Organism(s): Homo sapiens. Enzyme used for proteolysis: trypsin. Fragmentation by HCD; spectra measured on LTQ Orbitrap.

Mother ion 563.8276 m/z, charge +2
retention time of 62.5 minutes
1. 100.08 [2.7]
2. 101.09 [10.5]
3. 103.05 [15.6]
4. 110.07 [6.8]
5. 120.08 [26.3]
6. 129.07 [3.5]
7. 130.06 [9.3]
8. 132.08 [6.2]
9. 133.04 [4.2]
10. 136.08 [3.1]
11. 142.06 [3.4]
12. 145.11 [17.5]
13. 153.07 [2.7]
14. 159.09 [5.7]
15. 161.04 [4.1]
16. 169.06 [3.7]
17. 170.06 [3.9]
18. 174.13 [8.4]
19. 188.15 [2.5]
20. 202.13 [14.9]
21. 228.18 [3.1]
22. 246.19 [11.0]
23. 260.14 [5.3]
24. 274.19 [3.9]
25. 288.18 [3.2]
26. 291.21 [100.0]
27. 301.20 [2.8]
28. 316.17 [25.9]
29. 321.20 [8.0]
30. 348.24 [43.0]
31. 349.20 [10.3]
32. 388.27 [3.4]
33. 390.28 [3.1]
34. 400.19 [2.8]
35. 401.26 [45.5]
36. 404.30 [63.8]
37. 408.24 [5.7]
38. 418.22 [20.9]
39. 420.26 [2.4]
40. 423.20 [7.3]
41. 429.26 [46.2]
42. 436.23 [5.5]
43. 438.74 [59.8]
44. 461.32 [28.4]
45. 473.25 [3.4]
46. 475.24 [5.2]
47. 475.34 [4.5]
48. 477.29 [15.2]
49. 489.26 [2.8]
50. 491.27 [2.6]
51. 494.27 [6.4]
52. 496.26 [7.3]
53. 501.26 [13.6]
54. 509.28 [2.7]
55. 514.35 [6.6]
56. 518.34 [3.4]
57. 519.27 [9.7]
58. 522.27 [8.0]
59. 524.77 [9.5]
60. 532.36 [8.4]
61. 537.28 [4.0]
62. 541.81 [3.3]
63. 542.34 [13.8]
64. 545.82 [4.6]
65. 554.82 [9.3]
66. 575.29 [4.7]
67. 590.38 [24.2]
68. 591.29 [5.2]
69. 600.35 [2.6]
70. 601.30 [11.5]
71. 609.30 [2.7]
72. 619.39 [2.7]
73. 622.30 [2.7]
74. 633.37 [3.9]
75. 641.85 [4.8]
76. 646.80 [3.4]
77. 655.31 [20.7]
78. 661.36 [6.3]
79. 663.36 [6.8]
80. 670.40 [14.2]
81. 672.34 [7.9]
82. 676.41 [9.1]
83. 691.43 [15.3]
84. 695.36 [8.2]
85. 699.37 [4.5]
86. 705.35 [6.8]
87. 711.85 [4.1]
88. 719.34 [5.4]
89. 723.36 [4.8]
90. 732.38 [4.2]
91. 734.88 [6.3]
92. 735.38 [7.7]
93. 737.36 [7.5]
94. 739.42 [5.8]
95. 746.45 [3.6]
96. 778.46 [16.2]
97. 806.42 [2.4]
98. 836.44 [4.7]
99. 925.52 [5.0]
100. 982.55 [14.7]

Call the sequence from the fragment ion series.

Given a precursor m/z of 563.8276 and a charge of 2+, the neutral mass equals 1125.641 Da.

Series: y; read from: C-terminus; start: water plus a proton (19.018):
y1 291.21: +272.19 = K(+144.10)
y2 404.30: +113.09 = L/I
y3 590.38: +186.08 = W
y4 691.43: +101.05 = T
y5 778.46: +87.03 = S
y6 925.52: +147.06 = F
Delta mass, final y ion to intact peptide (MH+): 201.13 = G with the terminal +144.10

Reading the b ions from the N-terminus, with a proton (1.007) as the start:
b1 202.13: +201.12 = G with the terminal +144.10
b2 349.20: +147.07 = F
b3 436.23: +87.03 = S
b4 537.28: +101.05 = T
b5 723.36: +186.08 = W
b6 836.44: +113.08 = L/I
How far from the last b ion to MH+ minus water? 272.20 = K(+144.10)

[iTRAQ4plex]-GFSTWLK[iTRAQ4plex] matches; calculated mass 1125.643 Da. The ladders do not distinguish L from I.

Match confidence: 99%
Marked peaks: 120.08 -> Imm-F, 145.11 -> tag ion, 159.09 -> Imm-W, 174.13 -> a1, 202.13 -> b1, 274.19 -> y1-NH3, 291.21 -> y1, 321.20 -> a2, 349.20 -> b2, 404.30 -> y2, 408.24 -> a3, 418.22 -> b3-H2O, 436.23 -> b3, 509.28 -> a4, 519.27 -> b4-H2O, 537.28 -> b4, 554.82 -> parent-H2O^2, 590.38 -> y3, 691.43 -> y4, 695.36 -> a5, 705.35 -> b5-H2O, 723.36 -> b5, 778.46 -> y5, 836.44 -> b6, 925.52 -> y6